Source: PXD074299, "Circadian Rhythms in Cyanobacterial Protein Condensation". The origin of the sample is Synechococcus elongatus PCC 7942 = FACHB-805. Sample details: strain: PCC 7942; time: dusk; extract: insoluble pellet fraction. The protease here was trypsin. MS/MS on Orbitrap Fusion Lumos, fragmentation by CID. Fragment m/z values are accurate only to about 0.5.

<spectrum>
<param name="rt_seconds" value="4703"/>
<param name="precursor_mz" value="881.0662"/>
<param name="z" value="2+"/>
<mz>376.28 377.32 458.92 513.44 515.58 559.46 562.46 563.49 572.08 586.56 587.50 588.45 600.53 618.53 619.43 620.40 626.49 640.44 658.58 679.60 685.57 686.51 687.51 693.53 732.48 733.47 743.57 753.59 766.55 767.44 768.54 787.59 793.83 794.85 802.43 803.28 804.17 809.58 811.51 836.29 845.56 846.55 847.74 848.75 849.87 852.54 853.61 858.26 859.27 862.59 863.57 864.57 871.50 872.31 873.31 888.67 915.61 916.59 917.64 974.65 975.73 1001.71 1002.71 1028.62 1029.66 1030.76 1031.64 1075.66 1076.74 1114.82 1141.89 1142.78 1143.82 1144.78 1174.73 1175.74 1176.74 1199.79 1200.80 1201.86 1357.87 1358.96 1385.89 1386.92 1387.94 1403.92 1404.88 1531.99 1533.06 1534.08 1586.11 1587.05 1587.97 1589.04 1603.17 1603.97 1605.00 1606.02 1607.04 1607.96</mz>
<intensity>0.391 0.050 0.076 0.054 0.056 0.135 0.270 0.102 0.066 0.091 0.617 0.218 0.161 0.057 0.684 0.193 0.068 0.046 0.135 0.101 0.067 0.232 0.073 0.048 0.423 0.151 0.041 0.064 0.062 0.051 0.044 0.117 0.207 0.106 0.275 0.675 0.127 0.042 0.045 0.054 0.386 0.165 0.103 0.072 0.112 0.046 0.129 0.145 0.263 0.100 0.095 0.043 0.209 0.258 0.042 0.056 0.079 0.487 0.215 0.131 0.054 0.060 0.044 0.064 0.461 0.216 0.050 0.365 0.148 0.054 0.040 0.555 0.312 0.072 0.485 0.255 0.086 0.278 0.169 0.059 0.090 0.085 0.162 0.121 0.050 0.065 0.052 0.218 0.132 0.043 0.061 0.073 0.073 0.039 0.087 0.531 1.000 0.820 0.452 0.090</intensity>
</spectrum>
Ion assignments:
m/z 376.28: y1 +K(tmt)
m/z 562.46: y2 +W
m/z 619.43: y3 +G
m/z 732.48: y4 +L
m/z 845.56: y5 +I
m/z 974.65: y6 +E
m/z 1075.66: y7 +T
m/z 1174.73: y8 +V
m/z 587.50: b1 +(tmt)-K(tmt)
m/z 686.51: b2 +V
m/z 787.59: b3 +T
m/z 916.59: b4 +E
m/z 1029.66: b5 +I
m/z 1142.78: b6 +L
m/z 1199.79: b7 +G
m/z 600.53: b7 2+
m/z 1385.89: b8 +W
m/z 559.46: a1
m/z 658.58: a2
m/z 888.67: a4
m/z 1001.71: a5
m/z 1114.82: a6
m/z 1357.87: a8
m/z 872.31: prec-H2O 2+
m/z 377.32: y1 M+1
m/z 563.49: y2 M+1
m/z 588.45: b1 M+1
m/z 620.40: y3 M+1
m/z 687.51: b2 M+1
m/z 733.47: y4 M+1
m/z 846.55: y5 M+1
m/z 917.64: b4 M+1
m/z 975.73: y6 M+1
m/z 1030.76: b5 M+1
m/z 1076.74: y7 M+1
m/z 1143.82: b6 M+1
m/z 1175.74: y8 M+1
m/z 1200.80: b7 M+1
m/z 1386.92: b8 M+1
Suggested sequence: (tmt)-K(tmt)VTEILGWK(tmt)
Assignment confidence: 0.99
Alternative assignments: none close
Mods: a TMT 6/10/11-plex tag on the N-terminus, a TMT 6/10/11-plex tag on K1 and a TMT 6/10/11-plex tag on K9
Share of listed intensity explained: 53%
Cleavages seen: 8 of 8
Protein's organism: Synechococcus elongatus
Neutral mass: 1760.118 Da
Stretches of unproven order: none